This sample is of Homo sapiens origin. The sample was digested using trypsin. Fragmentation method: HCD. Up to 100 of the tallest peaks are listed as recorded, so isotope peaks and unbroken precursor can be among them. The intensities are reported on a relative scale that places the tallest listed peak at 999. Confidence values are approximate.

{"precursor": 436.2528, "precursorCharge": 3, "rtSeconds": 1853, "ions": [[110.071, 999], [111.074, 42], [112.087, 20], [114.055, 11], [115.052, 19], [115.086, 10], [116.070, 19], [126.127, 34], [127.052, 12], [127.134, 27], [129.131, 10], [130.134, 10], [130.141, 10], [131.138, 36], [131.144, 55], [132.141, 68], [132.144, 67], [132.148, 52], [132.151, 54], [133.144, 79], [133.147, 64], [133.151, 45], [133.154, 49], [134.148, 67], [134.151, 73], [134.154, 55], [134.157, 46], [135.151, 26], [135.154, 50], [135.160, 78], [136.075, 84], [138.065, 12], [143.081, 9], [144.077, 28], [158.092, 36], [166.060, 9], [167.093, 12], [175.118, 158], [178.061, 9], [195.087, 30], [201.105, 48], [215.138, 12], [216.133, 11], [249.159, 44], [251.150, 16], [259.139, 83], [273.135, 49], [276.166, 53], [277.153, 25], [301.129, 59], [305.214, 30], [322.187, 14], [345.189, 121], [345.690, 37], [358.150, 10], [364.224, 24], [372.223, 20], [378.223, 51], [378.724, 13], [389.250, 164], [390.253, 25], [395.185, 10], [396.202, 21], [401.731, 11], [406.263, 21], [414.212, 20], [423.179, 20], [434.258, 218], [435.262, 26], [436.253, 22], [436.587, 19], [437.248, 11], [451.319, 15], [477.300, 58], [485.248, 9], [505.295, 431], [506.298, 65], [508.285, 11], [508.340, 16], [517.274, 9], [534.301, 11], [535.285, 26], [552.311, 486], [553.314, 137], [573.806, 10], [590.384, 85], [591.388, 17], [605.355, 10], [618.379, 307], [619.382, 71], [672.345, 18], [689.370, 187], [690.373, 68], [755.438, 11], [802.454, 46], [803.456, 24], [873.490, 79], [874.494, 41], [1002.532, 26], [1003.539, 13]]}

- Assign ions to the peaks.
  y1 (175.118), y2 (276.166), y3 (389.250), y4 (552.311), y5 (689.370), y5++ (345.189), y6 (802.454), y6++ (401.731), y7 (873.490), b1 (434.258), b2 (505.295), b3 (618.379), b4 (755.438), b4++ (378.223), y1-NH3 (158.092), y2-NH3 (259.139), y3-NH3 (372.223), y4-H2O (534.301), y4-NH3 (535.285), y5-NH3 (672.345), a1 (406.263), a2 (477.300), a3 (590.384), precursor+++ (436.253), int LT (215.138), int YL-CO (249.159), int LH (251.150), int HY-CO (273.135), int YL (277.153), int HY (301.129), int ALH (322.187), int LHY (414.212), int ALHY (485.248), Imm-H (110.071), Imm-R-NH3 (112.087), Imm-Y (136.075), whole tag (305.214), reporter (126.127), reporter (127.134), reporter (129.131), reporter (130.134), reporter (130.141), reporter (131.138), reporter (131.144), reporter (132.141), reporter (132.144), reporter (132.148), reporter (132.151), reporter (133.144), reporter (133.147), reporter (133.151), reporter (133.154), reporter (134.148), reporter (134.151), reporter (134.154), reporter (134.157), reporter (135.151), reporter (135.154), reporter (135.160), Imm-H M+1 (111.074), y5++ M+1 (345.690), b4++ M+1 (378.724), y3 M+1 (390.253), b1 M+1 (435.262), precursor+++ M+1 (436.587), b2 M+1 (506.298), y4 M+1 (553.314), a3 M+1 (591.388), b3 M+1 (619.382), y5 M+1 (690.373), y6 M+1 (803.456), y7 M+1 (874.494)

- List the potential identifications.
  {"[TMTpro]-EALHYLTR": "99%"}

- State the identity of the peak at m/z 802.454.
  That's y6 at m/z 802.454, in other words the last 6 residues (LHYLTR), charge 1+.

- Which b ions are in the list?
  b1, b2, b3 and b4.

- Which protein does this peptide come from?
  Protein SET (SET, Q01105), residues 115 to 122.

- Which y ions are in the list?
  y1, y2, y3, y4, y5, y6 and y7.